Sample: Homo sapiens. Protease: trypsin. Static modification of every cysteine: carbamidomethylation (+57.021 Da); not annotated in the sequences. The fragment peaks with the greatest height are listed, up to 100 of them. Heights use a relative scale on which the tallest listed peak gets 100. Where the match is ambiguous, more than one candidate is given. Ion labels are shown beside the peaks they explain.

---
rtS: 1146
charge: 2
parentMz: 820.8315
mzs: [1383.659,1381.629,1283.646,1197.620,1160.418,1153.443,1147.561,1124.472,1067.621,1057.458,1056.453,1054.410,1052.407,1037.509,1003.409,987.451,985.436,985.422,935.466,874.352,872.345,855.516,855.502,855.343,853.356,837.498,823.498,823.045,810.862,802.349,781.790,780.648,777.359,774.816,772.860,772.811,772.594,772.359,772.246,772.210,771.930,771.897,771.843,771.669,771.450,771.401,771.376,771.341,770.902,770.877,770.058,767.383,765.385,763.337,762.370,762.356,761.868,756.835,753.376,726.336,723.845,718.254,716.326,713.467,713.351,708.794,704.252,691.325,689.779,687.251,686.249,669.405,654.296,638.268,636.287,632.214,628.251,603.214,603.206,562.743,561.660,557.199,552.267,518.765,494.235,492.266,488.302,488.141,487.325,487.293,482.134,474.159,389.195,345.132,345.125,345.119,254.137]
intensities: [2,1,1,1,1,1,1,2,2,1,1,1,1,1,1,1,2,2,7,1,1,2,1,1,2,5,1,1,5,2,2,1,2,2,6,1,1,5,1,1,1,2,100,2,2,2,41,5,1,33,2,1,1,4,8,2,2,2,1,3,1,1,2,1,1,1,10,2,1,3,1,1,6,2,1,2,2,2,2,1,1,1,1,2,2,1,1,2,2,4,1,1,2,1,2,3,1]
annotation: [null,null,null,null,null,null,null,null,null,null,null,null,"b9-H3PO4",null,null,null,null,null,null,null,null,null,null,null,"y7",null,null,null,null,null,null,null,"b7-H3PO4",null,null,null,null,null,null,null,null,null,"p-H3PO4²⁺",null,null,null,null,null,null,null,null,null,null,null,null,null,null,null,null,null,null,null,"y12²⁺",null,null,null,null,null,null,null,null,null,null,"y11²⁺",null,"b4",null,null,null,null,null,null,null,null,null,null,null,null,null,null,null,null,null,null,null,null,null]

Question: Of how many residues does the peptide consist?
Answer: Residues: 13.

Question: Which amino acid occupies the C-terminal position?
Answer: Lysine [K].

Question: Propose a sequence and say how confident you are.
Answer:
  (+42.01)-S(+79.97)RHEGVSCDACLK [secure]

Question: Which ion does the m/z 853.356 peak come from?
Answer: m/z 853.356 is due to y7, that is, the last 7 residues (SCDACLK), charge 1+.

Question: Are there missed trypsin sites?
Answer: The sequence shows 1: after R2.